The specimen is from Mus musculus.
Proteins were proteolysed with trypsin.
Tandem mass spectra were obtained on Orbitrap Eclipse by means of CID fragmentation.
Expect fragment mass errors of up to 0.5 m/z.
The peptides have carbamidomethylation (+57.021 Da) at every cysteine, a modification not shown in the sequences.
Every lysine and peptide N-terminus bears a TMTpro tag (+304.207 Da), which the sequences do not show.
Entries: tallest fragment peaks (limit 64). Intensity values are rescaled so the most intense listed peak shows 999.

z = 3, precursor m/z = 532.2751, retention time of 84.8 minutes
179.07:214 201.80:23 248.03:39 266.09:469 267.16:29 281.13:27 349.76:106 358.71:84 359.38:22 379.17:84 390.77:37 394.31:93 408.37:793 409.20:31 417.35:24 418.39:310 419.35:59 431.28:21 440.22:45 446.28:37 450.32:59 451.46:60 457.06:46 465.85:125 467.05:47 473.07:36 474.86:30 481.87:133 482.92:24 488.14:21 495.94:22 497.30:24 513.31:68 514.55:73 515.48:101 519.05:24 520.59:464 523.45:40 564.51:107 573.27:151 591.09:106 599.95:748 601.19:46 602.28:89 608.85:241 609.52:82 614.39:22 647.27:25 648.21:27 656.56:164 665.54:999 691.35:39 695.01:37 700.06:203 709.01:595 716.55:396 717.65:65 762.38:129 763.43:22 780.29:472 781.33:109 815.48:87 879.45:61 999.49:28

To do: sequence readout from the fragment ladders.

Taking the precursor at m/z 532.2751 with its charge of 3+, we get a neutral mass of 1593.803 Da.

For the y series, read from the C-terminus and start from water plus a proton (19.018):
y1 179.07: +160.05 = C(+57.02)
y2 266.09: +87.02 = S
y3 379.17: +113.08 = L/I
y4 450.32: +71.15 = A
y? 780.29: +329.97 = an unassigned stretch
y? 879.45: +99.16 = V
Intact peptide (MH+) less the final y ion: 715.36 = an unassigned stretch

b-ion series, N-terminus onward, starting at 1.007 (a proton):
b1 418.39: +417.38 = L/I with the terminal +304.21
b2 515.48: +97.09 = P
b3 602.28: +86.80 = S
b4 716.55: +114.27 = N
b5 815.48: +98.93 = V

That gives LPSNV[gap 329.97]ALSC; these steps do not settle the rest. L stands for leucine or isoleucine, which have the same mass.

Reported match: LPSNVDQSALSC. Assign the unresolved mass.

DQS accounts for the 329.97 gap (calc. 330.118).
Its calculated mass is 1593.799 Da, and the precursor gives 1593.803.

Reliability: firm, 99%
Peak assignments: 179.07 y1, 248.03 y2-H2O, 266.09 y2, 358.71 b4++, 379.17 y3, 408.37 b5++, 418.39 b1, 419.35 b1 iso1, 450.32 y4, 465.85 b6++, 515.48 b2, 564.51 b8-H2O++, 573.27 b8++, 599.95 b9-H2O++, 602.28 b3, 608.85 b9++, 656.56 b10-H2O++, 665.54 b10++, 700.06 b11-H2O++, 709.01 b11++, 716.55 b4, 717.65 b4 iso1, 762.38 y7-H2O, 763.43 y7-H2O iso1, 780.29 y7, 781.33 y7 iso1, 815.48 b5, 879.45 y8